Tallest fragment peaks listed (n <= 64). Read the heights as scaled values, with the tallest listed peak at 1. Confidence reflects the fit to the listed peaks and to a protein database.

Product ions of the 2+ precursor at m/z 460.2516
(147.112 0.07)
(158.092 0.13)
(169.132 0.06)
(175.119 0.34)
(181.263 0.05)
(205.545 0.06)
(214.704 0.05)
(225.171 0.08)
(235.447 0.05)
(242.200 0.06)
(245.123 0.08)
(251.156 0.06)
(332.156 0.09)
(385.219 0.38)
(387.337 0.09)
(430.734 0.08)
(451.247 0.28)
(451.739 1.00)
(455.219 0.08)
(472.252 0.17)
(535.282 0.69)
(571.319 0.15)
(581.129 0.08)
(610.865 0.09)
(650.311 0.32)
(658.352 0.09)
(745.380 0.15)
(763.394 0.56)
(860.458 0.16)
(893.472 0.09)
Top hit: RIDSVSSR
Estimated probability: 0.99
Next best: none
Mods: none
Chemical formula: C36H66N14O14
Monoisotopic mass: 918.4883 Da
Precursor mass error: +0.4 ppm
Cleavages seen: 7 of 7
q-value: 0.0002
Precursor neutral mass: 918.489 Da
Labelled peaks:
(147.112 0.07) = ?
(158.092 0.13) = y1-NH3
(169.132 0.06) = ?
(175.119 0.34) = y1
(181.263 0.05) = ?
(205.545 0.06) = ?
(214.704 0.05) = ?
(225.171 0.08) = ?
(235.447 0.05) = ?
(242.200 0.06) = a2
(245.123 0.08) = y2-NH3
(251.156 0.06) = ?
(332.156 0.09) = y3-NH3
(385.219 0.38) = b3
(387.337 0.09) = ?
(430.734 0.08) = ?
(451.247 0.28) = precursor-H2O^2
(451.739 1.00) = precursor-NH3^2
(455.219 0.08) = ?
(472.252 0.17) = b4
(535.282 0.69) = y5
(571.319 0.15) = b5
(581.129 0.08) = ?
(610.865 0.09) = ?
(650.311 0.32) = y6
(658.352 0.09) = b6
(745.380 0.15) = b7
(763.394 0.56) = y7
(860.458 0.16) = ?
(893.472 0.09) = ?

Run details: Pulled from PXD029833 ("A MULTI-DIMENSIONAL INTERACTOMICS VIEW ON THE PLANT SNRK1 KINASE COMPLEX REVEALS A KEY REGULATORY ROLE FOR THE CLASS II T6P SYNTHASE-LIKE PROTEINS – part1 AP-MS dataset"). Origin (species): Arabidopsis thaliana. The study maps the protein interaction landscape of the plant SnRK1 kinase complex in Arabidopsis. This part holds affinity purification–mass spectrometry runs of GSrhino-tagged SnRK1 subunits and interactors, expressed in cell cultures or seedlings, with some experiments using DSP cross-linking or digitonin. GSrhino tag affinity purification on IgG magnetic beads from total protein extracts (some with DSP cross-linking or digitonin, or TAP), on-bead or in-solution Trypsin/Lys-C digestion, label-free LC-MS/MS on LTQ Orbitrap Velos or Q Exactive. Enzymatic digestion was performed using trypsin.